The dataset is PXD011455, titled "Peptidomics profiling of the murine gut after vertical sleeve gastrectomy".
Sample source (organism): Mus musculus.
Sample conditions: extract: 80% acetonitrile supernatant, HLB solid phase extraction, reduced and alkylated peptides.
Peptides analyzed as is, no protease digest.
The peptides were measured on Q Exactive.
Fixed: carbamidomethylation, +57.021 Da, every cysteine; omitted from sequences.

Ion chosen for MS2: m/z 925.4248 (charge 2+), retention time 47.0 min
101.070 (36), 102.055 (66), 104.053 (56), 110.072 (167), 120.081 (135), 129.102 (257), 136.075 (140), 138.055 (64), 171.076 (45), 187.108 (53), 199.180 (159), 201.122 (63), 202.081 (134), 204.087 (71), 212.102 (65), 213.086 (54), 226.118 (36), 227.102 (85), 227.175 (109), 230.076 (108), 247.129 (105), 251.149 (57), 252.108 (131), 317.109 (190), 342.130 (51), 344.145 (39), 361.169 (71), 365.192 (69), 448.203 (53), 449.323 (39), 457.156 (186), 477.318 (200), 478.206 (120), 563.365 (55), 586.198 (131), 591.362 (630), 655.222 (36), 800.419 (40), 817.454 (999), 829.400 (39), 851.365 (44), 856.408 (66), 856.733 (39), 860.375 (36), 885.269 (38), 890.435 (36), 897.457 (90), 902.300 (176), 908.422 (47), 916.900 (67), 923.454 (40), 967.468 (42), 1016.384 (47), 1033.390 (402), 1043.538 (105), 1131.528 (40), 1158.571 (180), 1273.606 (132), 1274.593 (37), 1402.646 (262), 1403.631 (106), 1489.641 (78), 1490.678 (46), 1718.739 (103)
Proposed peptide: LIIHNPEPEDDESNDL
Chance of being right: 99%
Theoretical neutral mass: 1848.8378 Da
Intensity explained: 73%
Cleavages seen: 11 of 15
Protein: Kallikrein 1-related peptidase b11 (Klk1b11, P15946)
Location: 106-121
Residues whose order the peaks leave open: I3-H4, P6-E7, P8-E9
Marked peaks:
817.454 b7
591.362 b5
1033.390 y9
1402.646 b12
477.318 b4
317.109 internal-SND
457.156 internal-PEDD
1158.571 b10
110.072 imm H
199.180 a2
202.081 internal-SN
1273.606 b11
252.108 internal-HN
586.198 internal-PEDDE
478.206 internal-HNPE
227.175 b2
230.076 internal-ND
1043.538 b9
247.129 y2
1718.739 b15
227.102 internal-PE
361.169 y3
365.192 internal-IHN
916.900 p-17^2
102.055 imm E
212.102 internal-NP
251.149 internal-IH
563.365 a5
448.203 y4
342.130 internal-PED
1016.384 y9-17
851.365 b15-17^2
800.419 b7-17
449.323 a4
344.145 y3-17
860.375 y15-17^2